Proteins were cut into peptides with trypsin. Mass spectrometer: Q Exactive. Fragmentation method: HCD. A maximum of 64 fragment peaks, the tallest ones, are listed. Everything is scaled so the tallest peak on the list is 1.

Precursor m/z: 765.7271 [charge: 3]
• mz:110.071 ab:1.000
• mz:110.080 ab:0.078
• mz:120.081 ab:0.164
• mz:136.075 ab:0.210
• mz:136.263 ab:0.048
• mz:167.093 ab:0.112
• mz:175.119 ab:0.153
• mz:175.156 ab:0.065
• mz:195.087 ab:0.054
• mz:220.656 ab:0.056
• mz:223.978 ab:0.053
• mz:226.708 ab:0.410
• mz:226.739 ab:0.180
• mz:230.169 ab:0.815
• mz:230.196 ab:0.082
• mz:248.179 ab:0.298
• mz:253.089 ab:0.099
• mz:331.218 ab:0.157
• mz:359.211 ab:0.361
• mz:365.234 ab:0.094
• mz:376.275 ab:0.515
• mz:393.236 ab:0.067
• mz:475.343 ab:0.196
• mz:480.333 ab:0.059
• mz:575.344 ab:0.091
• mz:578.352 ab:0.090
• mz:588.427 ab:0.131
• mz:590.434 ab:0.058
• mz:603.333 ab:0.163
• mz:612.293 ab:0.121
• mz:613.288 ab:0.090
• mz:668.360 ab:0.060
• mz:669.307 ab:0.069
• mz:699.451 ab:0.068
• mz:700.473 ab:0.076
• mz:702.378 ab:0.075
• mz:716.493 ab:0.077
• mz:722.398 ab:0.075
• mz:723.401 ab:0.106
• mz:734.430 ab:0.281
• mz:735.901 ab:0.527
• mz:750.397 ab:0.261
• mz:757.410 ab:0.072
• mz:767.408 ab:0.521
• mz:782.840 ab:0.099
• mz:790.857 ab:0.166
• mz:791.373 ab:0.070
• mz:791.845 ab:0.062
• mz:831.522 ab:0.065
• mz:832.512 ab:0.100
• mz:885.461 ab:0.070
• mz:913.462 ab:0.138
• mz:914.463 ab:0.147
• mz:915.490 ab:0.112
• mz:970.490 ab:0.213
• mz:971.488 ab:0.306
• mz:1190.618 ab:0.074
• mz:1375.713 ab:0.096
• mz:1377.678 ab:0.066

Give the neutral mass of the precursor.
2294.159 Da, where the mass equals 3 times (m/z − 1.00728).

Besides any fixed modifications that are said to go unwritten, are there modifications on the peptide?
Yes - a TMT 6/10/11-plex tag on the N-terminus and a TMT 6/10/11-plex tag on K15.

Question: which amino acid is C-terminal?
K (lysine).

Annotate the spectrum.
H immonium: 110.07
F immonium: 120.08
Y immonium: 136.08
tag ion: 230.17
a1+: 331.22
b1+: 359.21
y1+: 376.28
y2+: 475.34
a3+: 575.34
y3+: 588.43
b3+: 603.33
y4-NH3+: 699.45
y4+: 716.49
a4+: 722.40
b4+: 750.40
y5+: 831.52
a5+: 885.46
b5+: 913.46
b5+ iso1: 914.46
b6+: 970.49

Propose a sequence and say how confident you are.
[+229.1629]-EPFFYGHDNQDQLVK[+229.1629] - almost certain, 99%